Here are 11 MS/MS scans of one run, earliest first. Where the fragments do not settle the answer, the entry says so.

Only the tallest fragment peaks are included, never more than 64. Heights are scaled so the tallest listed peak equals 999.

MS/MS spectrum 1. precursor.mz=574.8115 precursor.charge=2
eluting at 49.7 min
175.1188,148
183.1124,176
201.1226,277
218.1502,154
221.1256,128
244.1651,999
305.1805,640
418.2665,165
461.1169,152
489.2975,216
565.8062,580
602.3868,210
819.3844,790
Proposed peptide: QTESTIAISAK
ID confidence: near certain, 99%
Intensity explained: 48%; Bond coverage: 5 of 10; From protein: Xanthine phosphoribosyltransferase (xpt, Q9HTQ6); Protein's organism: Pseudomonas aeruginosa; Precursor neutral mass: 1147.608 Da
Explained peaks: 218.1502 (y2) | 305.1805 (y3) | 418.2665 (y4) | 489.2975 (y5) | 602.3868 (y6) | 201.1226 (y2-NH3) | 565.8062 (p-H2O(2+))

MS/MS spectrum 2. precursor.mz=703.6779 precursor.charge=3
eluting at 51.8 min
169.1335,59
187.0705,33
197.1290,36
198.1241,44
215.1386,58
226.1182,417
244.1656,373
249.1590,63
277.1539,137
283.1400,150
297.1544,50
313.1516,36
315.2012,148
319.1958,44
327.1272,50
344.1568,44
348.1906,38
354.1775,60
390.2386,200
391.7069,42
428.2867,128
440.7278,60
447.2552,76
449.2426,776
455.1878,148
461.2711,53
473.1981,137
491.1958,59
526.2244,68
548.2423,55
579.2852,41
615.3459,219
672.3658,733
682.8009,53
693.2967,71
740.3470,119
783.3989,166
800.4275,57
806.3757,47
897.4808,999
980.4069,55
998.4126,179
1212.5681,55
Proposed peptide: ADGTQPQSGSSPVPQGPAGATAK
ID confidence: very likely, 90%
Intensity explained: 75%; Bond coverage: 9 of 22; From protein: ATP-dependent RNA helicase RhlB (rhlB, A0ABD7K5H2); Protein's organism: Pseudomonas aeruginosa; Precursor neutral mass: 2108.012 Da
Explained peaks: 319.1958 (y3) | 390.2386 (y4) | 447.2552 (y5) | 615.3459 (y7) | 672.3658 (y8) | 800.4275 (y9) | 897.4808 (y10) | 449.2426 (y10(2+)) | 187.0705 (b2) | 473.1981 (b5) | 1212.5681 (b13) | 783.3989 (y9-NH3) | 391.7069 (y9-H2O(2+)) | 440.7278 (y10-NH3(2+)) | 327.1272 (b4-H2O) | 455.1878 (b5-H2O) | 998.4126 (b11-H2O) | 169.1335 (internal PV-CO) | 197.1290 (internal PV) | 198.1241 (internal QP-CO) | 226.1182 (internal QP) | 283.1400 (internal PQG) | 297.1544 (internal PAGA) | 313.1516 (internal PQS) | 354.1775 (internal QPQ)

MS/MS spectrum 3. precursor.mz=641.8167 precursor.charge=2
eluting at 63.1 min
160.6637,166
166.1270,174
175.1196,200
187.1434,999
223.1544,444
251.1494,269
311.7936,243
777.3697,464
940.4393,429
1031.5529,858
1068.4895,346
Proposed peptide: TIQYTADSVER
ID confidence: very likely, 90%
Intensity explained: 53%; Bond coverage: 4 of 10; From protein: Type 4 fimbrial biogenesis protein PilV (pilV, G3XD84); Protein's organism: Pseudomonas aeruginosa; Precursor neutral mass: 1281.619 Da
Explained peaks: 175.1196 (y1) | 777.3697 (y7) | 940.4393 (y8) | 1068.4895 (y9) | 187.1434 (a2)

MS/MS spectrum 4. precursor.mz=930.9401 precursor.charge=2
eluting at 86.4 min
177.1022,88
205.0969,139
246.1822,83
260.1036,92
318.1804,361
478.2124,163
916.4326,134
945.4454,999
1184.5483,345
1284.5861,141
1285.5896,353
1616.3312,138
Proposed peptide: GFIC[+57.0215]VTTHPAGC[+57.0215]EANVK
ID confidence: very likely, 90%
Intensity explained: 68%; Bond coverage: 5 of 16; From protein: Enoyl-[acyl-carrier-protein] reductase [NADH] (fabV, Q9HZP8); Protein's organism: Pseudomonas aeruginosa; Precursor neutral mass: 1859.866 Da
Explained peaks: 246.1822 (y2) | 945.4454 (y9) | 205.0969 (b2) | 318.1804 (b3) | 478.2124 (b4) | 916.4326 (b8) | 177.1022 (a2) | 260.1036 (internal C[+57.0215]V)

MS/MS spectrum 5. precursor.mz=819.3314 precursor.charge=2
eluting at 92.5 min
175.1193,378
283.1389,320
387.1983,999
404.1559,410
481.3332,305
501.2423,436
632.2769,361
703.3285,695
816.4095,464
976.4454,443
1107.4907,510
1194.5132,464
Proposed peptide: EPGC[+57.0215]SMC[+57.0215]LAMNPDR
ID confidence: near certain, 99%
Intensity explained: 82%; Bond coverage: 9 of 13; From protein: 3-isopropylmalate dehydratase large subunit (leuC, Q9HZA3); Protein's organism: Pseudomonas aeruginosa; Precursor neutral mass: 1636.648 Da
Explained peaks: 175.1193 (y1) | 387.1983 (y3) | 501.2423 (y4) | 632.2769 (y5) | 703.3285 (y6) | 816.4095 (y7) | 976.4454 (y8) | 1107.4907 (y9) | 1194.5132 (y10)

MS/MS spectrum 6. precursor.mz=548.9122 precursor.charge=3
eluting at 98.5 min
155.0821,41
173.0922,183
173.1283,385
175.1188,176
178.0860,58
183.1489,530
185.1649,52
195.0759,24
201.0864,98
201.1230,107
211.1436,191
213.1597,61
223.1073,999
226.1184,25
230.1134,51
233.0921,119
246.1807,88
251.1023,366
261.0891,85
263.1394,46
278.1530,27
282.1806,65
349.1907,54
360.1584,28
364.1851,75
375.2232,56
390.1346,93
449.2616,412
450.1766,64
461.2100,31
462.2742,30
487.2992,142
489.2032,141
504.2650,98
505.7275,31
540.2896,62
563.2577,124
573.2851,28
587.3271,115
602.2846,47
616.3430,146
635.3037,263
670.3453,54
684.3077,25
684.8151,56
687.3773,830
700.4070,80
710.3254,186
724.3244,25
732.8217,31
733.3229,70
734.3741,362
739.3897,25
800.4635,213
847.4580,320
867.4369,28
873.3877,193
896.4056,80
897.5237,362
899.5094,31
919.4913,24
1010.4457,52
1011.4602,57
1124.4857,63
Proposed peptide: YNGSVNHYFLC[+57.0215]DR
ID confidence: very likely, 90%
Intensity explained: 11%; Bond coverage: 8 of 12; From protein: NADH-quinone oxidoreductase subunit G (nuoG, Q9I0J6); Protein's organism: Pseudomonas aeruginosa; Precursor neutral mass: 1643.715 Da
Explained peaks: 175.1188 (y1) | 450.1766 (y3) | 563.2577 (y4) | 710.3254 (y5) | 873.3877 (y6) | 1010.4457 (y7) | 505.7275 (y7(2+)) | 1124.4857 (y8) | 684.3077 (y11(2+)) | 732.8217 (y12-NH3(2+)) | 261.0891 (b2-NH3)
Probable co-eluting peptide: SYIVMEEVK, charge 2, m/z 549.28; its peaks: 246.1807 (y2) | 251.1023 (b2) | 364.1851 (b3) | 375.2232 (y3) | 504.2650 (y4) | 635.3037 (y5) | 734.3741 (y6) | 847.4580 (y7)

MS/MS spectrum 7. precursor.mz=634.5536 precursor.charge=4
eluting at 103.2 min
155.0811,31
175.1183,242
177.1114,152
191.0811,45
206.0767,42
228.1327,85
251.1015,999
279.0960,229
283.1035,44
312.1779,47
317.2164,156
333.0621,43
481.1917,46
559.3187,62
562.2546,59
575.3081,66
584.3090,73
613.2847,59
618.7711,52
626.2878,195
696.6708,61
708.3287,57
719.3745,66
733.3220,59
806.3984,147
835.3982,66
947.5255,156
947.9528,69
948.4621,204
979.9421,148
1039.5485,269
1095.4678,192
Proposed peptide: DYAVKPM[+15.9949]NC[+57.0215]PC[+57.0215]HVQIFNQGLK
ID confidence: very likely, 90%
Intensity explained: 50%; Bond coverage: 6 of 20; From protein: Threonine--tRNA ligase (thrS, Q9I099); Protein's organism: Pseudomonas aeruginosa; Precursor neutral mass: 2534.185 Da
Explained peaks: 317.2164 (y3) | 559.3187 (y5) | 947.5255 (y8) | 979.9421 (y16(2+)) | 279.0960 (b2) | 1095.4678 (b9) | 947.9528 (y16-CH4SO(2+)) | 251.1015 (a2) | 228.1327 (internal VQ)

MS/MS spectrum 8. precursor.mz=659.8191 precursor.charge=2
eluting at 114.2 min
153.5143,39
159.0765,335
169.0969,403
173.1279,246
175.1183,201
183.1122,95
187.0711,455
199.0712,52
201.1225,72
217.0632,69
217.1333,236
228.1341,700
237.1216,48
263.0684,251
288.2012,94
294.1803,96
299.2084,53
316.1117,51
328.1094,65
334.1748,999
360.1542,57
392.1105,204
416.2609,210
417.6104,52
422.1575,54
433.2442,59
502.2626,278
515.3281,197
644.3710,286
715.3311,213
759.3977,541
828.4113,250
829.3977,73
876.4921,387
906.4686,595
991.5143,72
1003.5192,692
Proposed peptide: GEEPFDEVQLR
ID confidence: near certain, 99%
Intensity explained: 53%; Bond coverage: 9 of 10; From protein: Arginine--tRNA ligase (argS, Q9HUC8); Protein's organism: Pseudomonas aeruginosa; Precursor neutral mass: 1317.624 Da
Explained peaks: 175.1183 (y1) | 288.2012 (y2) | 416.2609 (y3) | 515.3281 (y4) | 644.3710 (y5) | 759.3977 (y6) | 906.4686 (y7) | 1003.5192 (y8) | 502.2626 (y8(2+)) | 187.0711 (b2) | 316.1117 (b3) | 159.0765 (a2) | 228.1341 (internal VQ) | 360.1542 (internal PFD)

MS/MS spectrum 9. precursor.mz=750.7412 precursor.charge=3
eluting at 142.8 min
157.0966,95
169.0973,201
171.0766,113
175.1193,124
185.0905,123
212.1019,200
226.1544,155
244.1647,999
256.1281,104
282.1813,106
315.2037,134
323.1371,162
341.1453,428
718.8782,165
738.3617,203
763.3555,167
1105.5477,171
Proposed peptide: [-17.0265]-QQTIKPDGKPNLSLADFVAPK
ID confidence: toss-up, 60%
Alternatives: something else (toss-up, 40%)
Precursor neutral mass: 2249.202 Da
Explained peaks: 244.1647 (y2) | 315.2037 (y3) | 341.1453 (b3) | 226.1544 (y2-H2O) | 323.1371 (b3-H2O) | 212.1019 (a2) | 169.0973 (internal AP)

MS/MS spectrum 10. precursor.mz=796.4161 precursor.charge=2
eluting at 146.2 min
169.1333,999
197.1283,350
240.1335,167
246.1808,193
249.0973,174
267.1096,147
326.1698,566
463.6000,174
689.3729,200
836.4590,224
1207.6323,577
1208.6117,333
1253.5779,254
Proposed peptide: STPVELEFSQVEKV
ID confidence: very likely, 90%
Intensity explained: 40%; Bond coverage: 4 of 13; From protein: Transcription termination/antitermination protein NusG (nusG, Q9HWC4); Protein's organism: Pseudomonas aeruginosa; Precursor neutral mass: 1590.818 Da
Explained peaks: 246.1808 (y2) | 689.3729 (y6) | 836.4590 (y7) | 1207.6323 (y10) | 326.1698 (internal PVE)

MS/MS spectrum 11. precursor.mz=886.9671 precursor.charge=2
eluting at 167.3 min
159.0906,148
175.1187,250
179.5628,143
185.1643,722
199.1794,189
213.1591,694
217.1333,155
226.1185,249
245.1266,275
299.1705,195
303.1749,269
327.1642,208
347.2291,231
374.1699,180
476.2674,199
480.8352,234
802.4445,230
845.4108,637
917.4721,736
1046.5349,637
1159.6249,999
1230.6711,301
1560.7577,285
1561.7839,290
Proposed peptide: LVSENALEEQLAESLK
ID confidence: very likely, 90%
Intensity explained: 50%; Bond coverage: 6 of 15; From protein: Translation initiation factor IF-2 (infB, Q9HV55); Protein's organism: Pseudomonas aeruginosa; Precursor neutral mass: 1771.920 Da
Explained peaks: 347.2291 (y3) | 476.2674 (y4) | 1046.5349 (y9) | 1159.6249 (y10) | 1230.6711 (y11) | 1560.7577 (y14) | 213.1591 (b2) | 185.1643 (a2) | 299.1705 (internal NAL)

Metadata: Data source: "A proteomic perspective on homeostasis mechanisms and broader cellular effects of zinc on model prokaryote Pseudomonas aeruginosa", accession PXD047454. Source species: Pseudomonas aeruginosa PAO1. Recorded for this sample: material: cells; medium: M9 minimal medium; time: 16 h (mid-log phase). Digested with trypsin. MS used: Q Exactive.